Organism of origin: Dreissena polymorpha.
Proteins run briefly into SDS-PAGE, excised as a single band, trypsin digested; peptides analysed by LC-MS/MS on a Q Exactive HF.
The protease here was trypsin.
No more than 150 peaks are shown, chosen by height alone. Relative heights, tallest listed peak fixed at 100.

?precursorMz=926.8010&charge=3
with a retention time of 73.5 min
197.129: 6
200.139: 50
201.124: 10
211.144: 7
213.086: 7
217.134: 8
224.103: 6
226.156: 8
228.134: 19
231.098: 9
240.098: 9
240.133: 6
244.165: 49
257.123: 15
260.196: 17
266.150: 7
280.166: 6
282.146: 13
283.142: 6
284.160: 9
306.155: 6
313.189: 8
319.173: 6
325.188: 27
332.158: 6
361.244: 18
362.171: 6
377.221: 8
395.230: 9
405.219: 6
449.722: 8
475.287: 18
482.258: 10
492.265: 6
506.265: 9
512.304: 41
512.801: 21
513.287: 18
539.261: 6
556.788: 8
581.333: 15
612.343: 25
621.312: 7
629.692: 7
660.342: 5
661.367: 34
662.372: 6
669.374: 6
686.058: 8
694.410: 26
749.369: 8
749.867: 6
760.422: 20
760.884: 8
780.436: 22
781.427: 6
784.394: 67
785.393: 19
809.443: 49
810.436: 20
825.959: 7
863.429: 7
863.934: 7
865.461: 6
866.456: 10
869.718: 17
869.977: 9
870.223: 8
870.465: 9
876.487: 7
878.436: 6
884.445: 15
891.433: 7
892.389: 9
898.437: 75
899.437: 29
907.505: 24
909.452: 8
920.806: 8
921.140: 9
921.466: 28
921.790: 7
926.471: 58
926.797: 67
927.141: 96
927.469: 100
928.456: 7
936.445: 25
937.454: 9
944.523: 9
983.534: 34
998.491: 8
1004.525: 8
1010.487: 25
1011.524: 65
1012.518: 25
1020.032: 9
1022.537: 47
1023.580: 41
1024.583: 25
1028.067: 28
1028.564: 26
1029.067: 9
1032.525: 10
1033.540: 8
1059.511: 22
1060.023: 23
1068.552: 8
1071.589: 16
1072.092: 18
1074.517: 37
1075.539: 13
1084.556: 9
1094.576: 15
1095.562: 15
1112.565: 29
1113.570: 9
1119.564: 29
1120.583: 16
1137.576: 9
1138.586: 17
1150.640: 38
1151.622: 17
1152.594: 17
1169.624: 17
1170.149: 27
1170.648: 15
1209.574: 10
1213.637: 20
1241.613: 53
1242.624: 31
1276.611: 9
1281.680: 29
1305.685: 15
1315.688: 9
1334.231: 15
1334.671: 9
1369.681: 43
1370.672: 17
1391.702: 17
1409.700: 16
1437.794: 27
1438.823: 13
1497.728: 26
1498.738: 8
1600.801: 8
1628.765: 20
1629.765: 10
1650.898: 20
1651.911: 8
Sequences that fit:
1. VREQVGDNITEQQMKDFVWNTLK 99%
Modifications: none
Elemental formula: C121H192N34O39S
Theoretical neutral mass: 2777.3807 Da
Precursor error: +0.2 ppm
Explained intensity: 41%
Bond coverage: 18 of 22
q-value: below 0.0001
Stretches of unproven order: V1-Q4, L22-K23
Marked peaks:
b8: 898.437
precursor+++: 926.797
b7: 784.394
b9: 1011.524
b11: 1241.613
internal-QV-CO: 200.139
y8: 1022.537
b12: 1369.681
y9: 1150.640
y5: 661.367
b11 13C: 1242.624
y10: 1281.680
b10: 1112.565
b8 13C: 899.437
b13: 1497.728
b16++: 936.445
b5: 612.343
y7: 907.505
b18++ 13C: 1060.023
b18++: 1059.511
b14: 1628.765
y6: 760.422
internal-QV: 228.134
b7 13C: 785.393
y3: 361.244
y4: 475.287
b4: 513.287
y2: 260.196
y11-H2O: 1391.702
internal-QQ: 257.123
y14++: 884.445
b14 13C: 1629.765
b20++: 1209.574
internal-TE: 231.098
b10 13C: 1113.570
precursor-H2O+++ 13C: 921.140
b9++: 506.265
b10++: 556.788
precursor-H2O+++: 920.806
b13 13C: 1498.738
b13++: 749.369
b8++: 449.722
y12-NH3++: 760.884
y8-H2O: 1004.525
b11++: 621.312
internal-TE-H2O: 213.086
b13++ 13C: 749.867
b6: 669.374
y5 13C: 662.372
internal-DFV: 362.171